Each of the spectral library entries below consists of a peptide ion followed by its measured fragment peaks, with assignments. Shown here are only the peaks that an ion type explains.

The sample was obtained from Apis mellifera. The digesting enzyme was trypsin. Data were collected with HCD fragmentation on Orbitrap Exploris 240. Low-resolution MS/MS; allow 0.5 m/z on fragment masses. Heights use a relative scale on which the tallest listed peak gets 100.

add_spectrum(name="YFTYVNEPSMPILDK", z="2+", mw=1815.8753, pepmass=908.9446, x=np.array([283.2, 585.4, 394.2, 311.2, 412.2, 375.3, 262.2, 147.2]), int=np.array([100, 90, 72, 69, 50, 39, 38, 25]), label=["a2", "y5", "b3-18", "b2", "b3", "y3", "y2", "y1"])
Confidence: firm